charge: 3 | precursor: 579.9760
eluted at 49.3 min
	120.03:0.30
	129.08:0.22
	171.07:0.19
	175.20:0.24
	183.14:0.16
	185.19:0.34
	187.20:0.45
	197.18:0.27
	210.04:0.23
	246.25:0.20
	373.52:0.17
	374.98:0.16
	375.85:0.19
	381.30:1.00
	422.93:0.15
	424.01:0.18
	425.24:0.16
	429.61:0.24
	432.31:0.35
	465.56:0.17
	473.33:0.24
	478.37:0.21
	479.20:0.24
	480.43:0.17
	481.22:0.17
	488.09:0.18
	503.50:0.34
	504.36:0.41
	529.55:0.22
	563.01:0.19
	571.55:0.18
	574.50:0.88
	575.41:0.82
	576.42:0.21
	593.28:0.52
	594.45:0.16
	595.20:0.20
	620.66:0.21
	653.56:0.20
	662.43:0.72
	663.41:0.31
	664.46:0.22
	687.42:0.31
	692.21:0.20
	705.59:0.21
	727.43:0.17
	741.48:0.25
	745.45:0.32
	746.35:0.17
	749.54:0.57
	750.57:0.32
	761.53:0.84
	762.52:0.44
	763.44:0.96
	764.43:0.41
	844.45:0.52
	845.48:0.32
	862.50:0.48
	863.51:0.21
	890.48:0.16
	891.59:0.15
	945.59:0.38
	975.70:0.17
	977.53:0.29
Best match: VLHGADPATLTSAELSR (99%)
Mods: none
Formula: C74H124N22O26
Calculated mass: 1736.9057 Da
Order taken from the database: V1-A5, P7-A8, E14-S16
Peaks accounted for:
  175.20 y1 +R
  504.36 y4 +ELS
  575.41 y5 +A
  662.43 y6 +S
  763.44 y7 +T
  977.53 y9 +TL
  478.37 b5
  593.28 b6 +D
  761.53 b8 +PA
  381.30 b8++
  862.50 b9 +T
  975.70 b10 +L
  422.93 b9-H2O++
  185.19 a2
  576.42 y5 M+1
  594.45 b6 M+1
  663.41 y6 M+1
  762.52 b8 M+1
  764.43 y7 M+1
  863.51 b9 M+1

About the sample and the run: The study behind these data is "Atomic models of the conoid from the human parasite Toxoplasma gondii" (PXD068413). Sample from Toxoplasma gondii. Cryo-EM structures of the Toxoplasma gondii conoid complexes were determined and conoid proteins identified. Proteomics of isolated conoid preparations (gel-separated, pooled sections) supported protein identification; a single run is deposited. The proteins underwent trypsin digestion. The experiment used Orbitrap Eclipse as its mass spectrometer. The fragment scans are low resolution (about ±0.5 m/z).